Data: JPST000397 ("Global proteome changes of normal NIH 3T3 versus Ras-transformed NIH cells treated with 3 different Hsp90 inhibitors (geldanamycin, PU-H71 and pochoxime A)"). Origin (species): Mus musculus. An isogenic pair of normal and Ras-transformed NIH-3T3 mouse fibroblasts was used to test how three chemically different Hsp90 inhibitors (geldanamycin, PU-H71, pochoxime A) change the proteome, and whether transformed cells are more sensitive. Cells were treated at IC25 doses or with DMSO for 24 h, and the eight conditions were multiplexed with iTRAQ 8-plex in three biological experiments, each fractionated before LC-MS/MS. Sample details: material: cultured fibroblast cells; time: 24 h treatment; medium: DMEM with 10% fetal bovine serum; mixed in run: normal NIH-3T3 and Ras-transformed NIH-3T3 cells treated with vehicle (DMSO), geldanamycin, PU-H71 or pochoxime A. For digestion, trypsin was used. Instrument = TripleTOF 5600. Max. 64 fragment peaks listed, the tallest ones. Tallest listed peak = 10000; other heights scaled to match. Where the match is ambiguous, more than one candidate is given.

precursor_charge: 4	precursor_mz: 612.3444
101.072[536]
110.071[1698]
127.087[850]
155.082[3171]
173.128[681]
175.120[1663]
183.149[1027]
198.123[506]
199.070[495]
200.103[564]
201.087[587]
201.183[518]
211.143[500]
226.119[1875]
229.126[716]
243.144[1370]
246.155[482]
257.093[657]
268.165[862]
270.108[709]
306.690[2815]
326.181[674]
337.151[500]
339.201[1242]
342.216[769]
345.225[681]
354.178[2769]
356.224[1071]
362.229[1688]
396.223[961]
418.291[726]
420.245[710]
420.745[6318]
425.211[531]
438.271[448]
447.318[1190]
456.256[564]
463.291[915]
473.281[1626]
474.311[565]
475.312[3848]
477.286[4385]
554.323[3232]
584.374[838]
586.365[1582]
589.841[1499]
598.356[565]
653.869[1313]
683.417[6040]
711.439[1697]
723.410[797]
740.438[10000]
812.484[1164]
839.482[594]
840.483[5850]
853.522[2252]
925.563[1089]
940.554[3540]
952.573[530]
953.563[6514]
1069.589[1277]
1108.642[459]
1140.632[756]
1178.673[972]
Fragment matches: 175.120 -> y1, 246.155 -> y2, 345.225 -> y3, 473.281 -> y4, 586.365 -> y5, 683.417 -> y6, 342.216 -> y6^2, 740.438 -> y7, 853.522 -> y8, 940.554 -> y9, 1069.589 -> y10, 1140.632 -> y11, 362.229 -> b1, 475.312 -> b2, 306.690 -> b3^2, 711.439 -> b4, 356.224 -> b4^2, 840.483 -> b5, 420.745 -> b5^2, 953.563 -> b6, 477.286 -> b6^2, 554.323 -> b8^2, 1178.673 -> b9, 589.841 -> b9^2, 653.869 -> b10^2, 229.126 -> y2-NH3, 456.256 -> y4-NH3, 723.410 -> y7-NH3, 447.318 -> a2, 584.374 -> a3, 812.484 -> a5, 127.087 -> int PG-CO, 155.082 -> int PG, 183.149 -> int IP-CO, 200.103 -> int AQ, 201.087 -> int AE, 211.143 -> int IP, 226.119 -> int PGA, 268.165 -> int IPG, 339.201 -> int PLQ, 354.178 -> int PGAQ, 396.223 -> int GPLQ, 425.211 -> int PGAQA, 438.271 -> int PLQV, 101.072 -> imm. Q, 110.071 -> imm. H
Match: [iTRAQ8plex]-GIHVEIPGAQAESLGPLQVAR
Match confidence: 99%
Chemical formula: C101[13C]7H180N31[15N]O32
Mass error: -6.6 ppm
Explained intensity: 89%
Bonds covered: 19 of 20
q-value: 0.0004
Measured neutral mass: 2445.348 Da
Order not shown by the fragments: P7-G8